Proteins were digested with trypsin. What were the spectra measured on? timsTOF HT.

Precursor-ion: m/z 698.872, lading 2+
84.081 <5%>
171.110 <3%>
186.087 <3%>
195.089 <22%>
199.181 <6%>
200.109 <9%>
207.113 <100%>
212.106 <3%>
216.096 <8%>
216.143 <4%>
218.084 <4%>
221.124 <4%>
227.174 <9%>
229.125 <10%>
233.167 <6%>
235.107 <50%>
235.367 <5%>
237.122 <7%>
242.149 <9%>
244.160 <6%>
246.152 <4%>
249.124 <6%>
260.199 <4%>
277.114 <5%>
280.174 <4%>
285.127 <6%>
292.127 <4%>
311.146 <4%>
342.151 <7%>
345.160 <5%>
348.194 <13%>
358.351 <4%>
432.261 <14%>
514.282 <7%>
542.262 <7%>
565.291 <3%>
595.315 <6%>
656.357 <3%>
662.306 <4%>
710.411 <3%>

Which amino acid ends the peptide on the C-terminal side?
R, arginine.

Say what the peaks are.
171.11 -> int LG, 207.11 -> a(2), 229.13 -> y(2)-NH3, 235.11 -> b(2), 246.15 -> y(2), 342.15 -> int GHF, 348.19 -> b(3), 432.26 -> y(4), 542.26 -> b(5), 595.32 -> y(5)

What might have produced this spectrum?
SFLGHFIYSVAR (prob. 98%)